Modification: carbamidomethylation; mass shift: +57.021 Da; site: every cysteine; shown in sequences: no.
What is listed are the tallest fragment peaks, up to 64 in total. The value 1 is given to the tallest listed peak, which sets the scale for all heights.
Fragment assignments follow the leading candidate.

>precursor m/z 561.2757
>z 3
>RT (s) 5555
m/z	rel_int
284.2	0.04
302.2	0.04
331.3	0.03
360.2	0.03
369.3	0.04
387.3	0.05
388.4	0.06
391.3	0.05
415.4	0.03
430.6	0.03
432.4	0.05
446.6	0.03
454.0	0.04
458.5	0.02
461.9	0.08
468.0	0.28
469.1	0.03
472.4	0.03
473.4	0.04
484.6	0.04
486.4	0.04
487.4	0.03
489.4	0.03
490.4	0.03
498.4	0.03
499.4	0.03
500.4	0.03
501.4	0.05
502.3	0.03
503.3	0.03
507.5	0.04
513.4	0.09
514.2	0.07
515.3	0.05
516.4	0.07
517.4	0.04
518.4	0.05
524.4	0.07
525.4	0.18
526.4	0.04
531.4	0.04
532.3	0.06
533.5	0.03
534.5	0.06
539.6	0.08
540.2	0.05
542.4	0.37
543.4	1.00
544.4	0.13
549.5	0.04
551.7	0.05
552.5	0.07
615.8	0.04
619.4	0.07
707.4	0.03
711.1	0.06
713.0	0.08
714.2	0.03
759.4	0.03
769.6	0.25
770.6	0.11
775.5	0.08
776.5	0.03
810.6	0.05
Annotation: {"360.2": "b3", "775.5": "b7", "776.5": "b7 isotope"}
Possible sequences:
- [+42.0106]-M[+15.9949]AVQESAAQLSM[+15.9949]TLK - 0.55
- none of these - 0.45
Neutral mass: 1680.805 Da

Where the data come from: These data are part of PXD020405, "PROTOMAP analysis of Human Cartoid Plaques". The sample was obtained from Homo sapiens. The sample: material: carotid atherosclerotic plaque tissue; clinical group: carotid atherosclerosis; method: SDS-PAGE in-gel tryptic digest, label-free LC-MS/MS; fraction: gel band 16. Digestion: trypsin. Precursor fragmentation: CID. Low-resolution MS/MS; allow 0.5 m/z on fragment masses.